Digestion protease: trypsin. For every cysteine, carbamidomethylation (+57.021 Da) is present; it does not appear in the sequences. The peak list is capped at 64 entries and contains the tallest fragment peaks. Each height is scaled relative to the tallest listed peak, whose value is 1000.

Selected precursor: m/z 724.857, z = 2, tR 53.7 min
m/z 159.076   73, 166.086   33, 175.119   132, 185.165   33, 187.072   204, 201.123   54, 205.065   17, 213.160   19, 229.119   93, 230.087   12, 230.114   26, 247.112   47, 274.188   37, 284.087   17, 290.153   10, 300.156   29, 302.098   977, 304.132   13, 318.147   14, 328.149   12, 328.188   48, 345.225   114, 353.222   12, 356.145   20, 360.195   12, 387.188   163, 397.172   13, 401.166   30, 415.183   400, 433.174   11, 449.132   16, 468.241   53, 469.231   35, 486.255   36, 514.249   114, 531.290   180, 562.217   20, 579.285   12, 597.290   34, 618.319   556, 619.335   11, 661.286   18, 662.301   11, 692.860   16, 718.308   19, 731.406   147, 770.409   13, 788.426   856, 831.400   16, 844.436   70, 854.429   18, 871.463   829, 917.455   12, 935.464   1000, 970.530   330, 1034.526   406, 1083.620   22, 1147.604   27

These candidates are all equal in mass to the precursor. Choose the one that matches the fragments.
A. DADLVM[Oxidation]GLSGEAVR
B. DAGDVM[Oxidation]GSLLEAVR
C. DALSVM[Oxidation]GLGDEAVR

The answer is A, DADLVM[Oxidation]GLSGEAVR. Matched b and y ions: 17 for A, 4 for B and 7 for C.

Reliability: confident, 99%
Fragment ions: 175.119 (y1) | 274.188 (y2) | 345.225 (y3) | 531.290 (y5) | 618.319 (y6) | 731.406 (y7) | 788.426 (y8) | 935.464 (y9) | 1034.526 (y10) | 1147.604 (y11) | 187.072 (b2) | 302.098 (b3) | 415.183 (b4) | 514.249 (b5) | 661.286 (b6) | 718.308 (b7) | 831.400 (b8) | 770.409 (y8-H2O) | 871.463 (y9-CH4SO) | 917.455 (y9-H2O) | 970.530 (y10-CH4SO) | 1083.620 (y11-CH4SO) | 284.087 (b3-H2O) | 397.172 (b4-H2O) | 597.290 (b6-CH4SO) | 854.429 (b9-CH4SO) | 159.076 (a2) | 387.188 (a4) | 486.255 (a5) | 692.860 (precursor-CH4SO++) | 185.165 (int(LV-CO)) | 201.123 (int(LS)) | 205.065 (int(M[Oxidation]G)) | 213.160 (int(LV)) | 229.119 (int(DL)) | 247.112 (int(VM[Oxidation])) | 300.156 (int(ADL)) | 304.132 (int(VM[Oxidation]G)) | 318.147 (int(M[Oxidation]GL)) | 328.188 (int(DLV)) | 360.195 (int(LVM[Oxidation]))